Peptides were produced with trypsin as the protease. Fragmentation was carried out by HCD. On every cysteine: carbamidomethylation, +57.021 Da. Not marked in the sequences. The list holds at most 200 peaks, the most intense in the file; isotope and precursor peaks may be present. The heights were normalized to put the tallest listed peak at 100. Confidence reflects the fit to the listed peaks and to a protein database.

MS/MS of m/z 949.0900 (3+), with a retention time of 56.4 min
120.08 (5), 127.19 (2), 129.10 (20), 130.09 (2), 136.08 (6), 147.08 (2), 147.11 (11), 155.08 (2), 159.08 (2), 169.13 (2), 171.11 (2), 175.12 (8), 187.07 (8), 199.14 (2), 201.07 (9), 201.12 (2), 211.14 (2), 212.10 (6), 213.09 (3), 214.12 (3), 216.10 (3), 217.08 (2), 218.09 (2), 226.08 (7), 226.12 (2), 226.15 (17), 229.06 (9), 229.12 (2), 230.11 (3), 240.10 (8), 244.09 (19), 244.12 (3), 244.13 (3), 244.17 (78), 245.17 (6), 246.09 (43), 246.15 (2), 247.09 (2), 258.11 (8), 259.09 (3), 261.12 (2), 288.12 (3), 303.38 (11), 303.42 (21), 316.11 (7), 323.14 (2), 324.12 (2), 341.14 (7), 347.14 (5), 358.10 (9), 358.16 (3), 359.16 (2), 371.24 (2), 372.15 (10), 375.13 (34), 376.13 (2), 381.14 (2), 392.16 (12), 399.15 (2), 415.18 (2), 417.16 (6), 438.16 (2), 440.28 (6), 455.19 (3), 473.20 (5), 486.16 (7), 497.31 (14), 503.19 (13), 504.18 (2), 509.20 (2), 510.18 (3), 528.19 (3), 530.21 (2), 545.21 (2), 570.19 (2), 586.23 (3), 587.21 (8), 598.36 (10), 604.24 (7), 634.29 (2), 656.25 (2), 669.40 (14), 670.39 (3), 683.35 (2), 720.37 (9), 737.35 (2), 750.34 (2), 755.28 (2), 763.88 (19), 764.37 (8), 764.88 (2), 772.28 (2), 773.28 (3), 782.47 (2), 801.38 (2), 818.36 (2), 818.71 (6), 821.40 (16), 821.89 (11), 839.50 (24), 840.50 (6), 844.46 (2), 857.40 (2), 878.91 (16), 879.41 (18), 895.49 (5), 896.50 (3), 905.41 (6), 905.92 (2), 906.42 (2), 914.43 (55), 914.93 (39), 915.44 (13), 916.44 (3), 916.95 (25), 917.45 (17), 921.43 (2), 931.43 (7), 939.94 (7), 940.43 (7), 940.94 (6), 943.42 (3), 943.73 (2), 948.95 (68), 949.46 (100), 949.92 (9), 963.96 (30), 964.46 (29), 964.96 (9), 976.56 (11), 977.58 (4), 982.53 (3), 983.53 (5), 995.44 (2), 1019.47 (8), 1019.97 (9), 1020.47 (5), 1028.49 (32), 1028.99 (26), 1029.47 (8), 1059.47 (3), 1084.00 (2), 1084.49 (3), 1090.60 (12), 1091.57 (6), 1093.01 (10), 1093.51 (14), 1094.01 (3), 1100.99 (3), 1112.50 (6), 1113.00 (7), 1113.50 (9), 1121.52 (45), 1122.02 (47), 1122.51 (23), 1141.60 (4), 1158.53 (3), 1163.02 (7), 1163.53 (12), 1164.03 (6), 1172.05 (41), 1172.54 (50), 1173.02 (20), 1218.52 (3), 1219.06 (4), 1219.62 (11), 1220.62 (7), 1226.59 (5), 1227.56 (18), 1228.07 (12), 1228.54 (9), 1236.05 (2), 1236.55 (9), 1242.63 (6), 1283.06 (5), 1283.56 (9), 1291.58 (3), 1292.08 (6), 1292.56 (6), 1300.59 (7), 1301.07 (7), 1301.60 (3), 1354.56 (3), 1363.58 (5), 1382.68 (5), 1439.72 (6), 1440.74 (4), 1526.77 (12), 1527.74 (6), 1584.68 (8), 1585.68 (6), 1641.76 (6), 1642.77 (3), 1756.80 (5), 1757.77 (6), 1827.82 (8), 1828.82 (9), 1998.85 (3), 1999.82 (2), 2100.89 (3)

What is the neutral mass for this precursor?
It comes to 2844.248 Da, via (m/z − 1.00728) × 3.

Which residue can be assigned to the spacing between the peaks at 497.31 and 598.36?
The interval measures 101.05 and matches threonine (T), residue mass 101.05.

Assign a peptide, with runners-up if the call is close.
MNEQTGEEVADDSGYENHGLATGPVPK (prob. 99%)

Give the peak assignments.
- 244.17: y2
- 914.43: y18++
- 1122.02: y22++ isotope
- 1121.52: y22++
- 246.09: b2
- 1172.05: y23++
- 914.93: y18++ isotope
- 375.13: b3
- 1028.49: y20++
- 963.96: y19++
- 964.46: y19++ isotope
- 1028.99: y20++ isotope
- 839.50: y9
- 1122.51: y22++ 2nd isotope
- 129.10: y1-H2O
- 763.88: y15++
- 244.09: internal NE
- 879.41: y17++ isotope
- 1227.56: y24-NH3++
- 226.15: y2-H2O
- 878.91: y17++
- 821.40: y16++
- 497.31: y5
- 669.40: y7
- 1093.51: y21++ isotope
- 915.44: y18++ 2nd isotope
- 503.19: b4
- 1090.60: y11
- 1163.53: y23-NH3++
- 1526.77: y15
- 1228.07: y24-NH3++ isotope
- 147.11: y1
- 1219.62: y12
- 976.56: y10
- 598.36: y6
- 372.15: internal NEQ
- 1093.01: y21++
- 720.37: y14++
- 964.96: y19++ 2nd isotope
- 229.06: b2-NH3
- 1113.50: y22-H2O++ 2nd isotope
- 1019.97: y20-H2O++ isotope
- 358.10: b3-NH3
- 1828.82: y18 isotope
- 258.11: internal EQ
- 1019.47: y20-H2O++
- 240.10: internal EQ-H2O
- 1827.82: y18
- 187.07: internal GE
- 587.21: b5-NH3
- 341.14: internal EQT-H2O
- 1300.59: y25++
- 316.11: internal GEE
- 604.24: b5
- 486.16: b4-NH3
- 1163.02: y23-H2O++
- 1113.00: y22-H2O++ isotope
- 1220.62: y12 isotope
- 226.08: internal NE-H2O
- 212.10: internal QT-H2O
- 905.41: y18-H2O++
- 840.50: y9 isotope
- 245.17: y2 isotope
- 440.28: y4
- 1112.50: y22-H2O++
- 1292.08: y25-NH3++
- 1439.72: y14
- 1164.03: y23-NH3++ isotope
- 1641.76: y16
- 136.08: immonium Y
- 417.16: internal TGEE
- 347.14: a3
- 1020.47: y20-H2O++ 2nd isotope
- 1382.68: y13
- 1756.80: y17
- 473.20: internal NEQT
- 977.58: y10 isotope
- 288.12: internal TGE
- 1084.49: y21-H2O++ isotope
- 1291.58: y25-H2O++
- 230.11: internal QT
- 1094.01: y21++ 2nd isotope
- 216.10: internal NE-CO
- 773.28: b7-NH3
- 586.23: b5-H2O
- 943.42: p-NH3+++
- 259.09: internal EE
- 1642.77: y16 isotope
- 1236.05: y24++
- 1084.00: y21-H2O++
- 782.47: y8
- 905.92: y18-H2O++ isotope
- 376.13: b3 isotope
- 415.18: internal GEEV
- 247.09: b2 isotope
- 229.12: internal EV
- 906.42: y18-H2O++ 2nd isotope
- 130.09: y1-NH3
- 171.11: internal VA
- 201.12: internal EV-CO
- 218.09: a2
- 159.08: internal TG
- 155.08: internal GP
- 359.16: internal EQT
- 683.35: y13-NH3++